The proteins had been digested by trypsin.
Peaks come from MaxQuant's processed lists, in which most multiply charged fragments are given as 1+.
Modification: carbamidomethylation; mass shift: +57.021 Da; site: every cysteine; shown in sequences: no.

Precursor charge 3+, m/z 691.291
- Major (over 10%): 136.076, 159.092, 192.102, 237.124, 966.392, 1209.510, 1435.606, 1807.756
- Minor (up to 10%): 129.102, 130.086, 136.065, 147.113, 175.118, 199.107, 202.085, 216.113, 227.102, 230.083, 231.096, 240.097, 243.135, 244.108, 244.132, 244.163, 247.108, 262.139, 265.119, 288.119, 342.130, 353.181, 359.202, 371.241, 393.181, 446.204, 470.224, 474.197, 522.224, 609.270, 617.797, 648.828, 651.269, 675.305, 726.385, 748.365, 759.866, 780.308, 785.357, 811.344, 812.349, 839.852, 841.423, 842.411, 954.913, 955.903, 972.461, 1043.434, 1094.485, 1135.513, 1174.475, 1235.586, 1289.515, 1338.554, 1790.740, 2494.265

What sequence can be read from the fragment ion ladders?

A neutral mass of 2070.851 Da follows from the precursor at m/z 691.291 with charge 3+.

With water plus a proton (19.018) as the starting point, the y ladder from the C-terminus reads:
y1 147.113: +128.095 = K
y2 262.139: +115.026 = D
y3 393.181: +131.042 = M
y4 522.224: +129.043 = E
y5 651.269: +129.045 = E
y6 780.308: +129.039 = E
y7 966.392: +186.084 = W
y8 1094.485: +128.093 = K
y9 1209.510: +115.025 = D
y10 1338.554: +129.044 = E
y11 1435.606: +97.052 = P
y(n) 1807.756: +372.150 = possibly W + W
Remaining mass between the last y ion and MH+: 264.10 = a gap that fits T + Y (order open)

Sequence with mass gaps: <264.10><372.150>PEDKWEEEMDK.

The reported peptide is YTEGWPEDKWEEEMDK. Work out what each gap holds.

- YT: calculated 264.111, observed 264.10
- EGW: calculated 372.143, observed 372.150
Calculated mass 2070.852 Da; observed 2070.851 Da.

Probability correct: 99%
Fragment assignments: 129.102 (y1-H2O); 130.086 (y1-NH3); 136.076 (imm Y); 147.113 (y1); 159.092 (imm W); 199.107 (internal PE-CO); 216.113 (internal GW-CO); 227.102 (internal PE); 231.096 (internal TE); 237.124 (a2); 244.108 (internal GW); 244.132 (y2-H2O); 247.108 (b2-H2O); 262.139 (y2); 265.119 (b2); 288.119 (internal TEG); 342.130 (internal PED); 393.181 (y3); 470.224 (internal PEDK); 474.197 (internal TEGW); 522.224 (y4); 651.269 (y5); 780.308 (y6); 811.344 (y12^2+); 839.852 (y13^2+); 954.913 (y15^2+); 966.392 (y7); 1094.485 (y8); 1209.510 (y9); 1338.554 (y10); 1435.606 (y11); 1790.740 (y14-NH3); 1807.756 (y14)